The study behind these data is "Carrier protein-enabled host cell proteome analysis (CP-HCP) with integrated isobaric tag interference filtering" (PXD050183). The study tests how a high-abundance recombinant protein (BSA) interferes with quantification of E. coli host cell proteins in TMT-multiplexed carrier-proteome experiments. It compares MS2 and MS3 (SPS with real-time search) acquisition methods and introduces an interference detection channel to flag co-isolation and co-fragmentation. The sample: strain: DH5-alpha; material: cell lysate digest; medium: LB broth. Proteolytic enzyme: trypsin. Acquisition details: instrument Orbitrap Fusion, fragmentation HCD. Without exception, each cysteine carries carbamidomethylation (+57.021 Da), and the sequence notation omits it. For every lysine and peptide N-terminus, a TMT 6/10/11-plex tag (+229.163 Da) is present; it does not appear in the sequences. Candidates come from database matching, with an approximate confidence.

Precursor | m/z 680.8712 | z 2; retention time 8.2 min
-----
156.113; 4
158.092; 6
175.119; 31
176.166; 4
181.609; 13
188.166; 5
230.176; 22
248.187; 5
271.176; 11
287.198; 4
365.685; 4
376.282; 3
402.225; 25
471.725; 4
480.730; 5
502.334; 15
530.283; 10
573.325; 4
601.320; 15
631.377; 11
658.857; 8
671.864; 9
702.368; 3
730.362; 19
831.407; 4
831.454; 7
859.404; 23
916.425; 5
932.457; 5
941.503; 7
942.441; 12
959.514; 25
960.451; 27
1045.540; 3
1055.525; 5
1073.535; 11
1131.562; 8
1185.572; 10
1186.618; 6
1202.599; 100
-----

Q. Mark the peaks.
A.
| m/z | ion |
|---|---|
| 158.092 | y1-NH3 |
| 175.119 | y1 |
| 271.176 | y2-NH3 |
| 402.225 | b2 |
| 502.334 | y4 |
| 530.283 | b3 |
| 573.325 | a4 |
| 601.320 | b4 |
| 631.377 | y5 |
| 671.864 | prec-H2O 2+ |
| 702.368 | a5 |
| 730.362 | b5 |
| 831.407 | a6 |
| 831.454 | y7 |
| 859.404 | b6 |
| 932.457 | a7 |
| 941.503 | y8-H2O |
| 942.441 | b7-H2O |
| 959.514 | y8 |
| 960.451 | b7 |
| 1045.540 | a8 |
| 1055.525 | b8-H2O |
| 1073.535 | b8 |
| 1186.618 | b9 |

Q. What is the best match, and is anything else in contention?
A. GDQAEETILR
Probability correct: 99%
Runners-up: nothing close

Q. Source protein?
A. Transcriptional regulatory protein RstA (rstA, P52108), residues 34 to 43.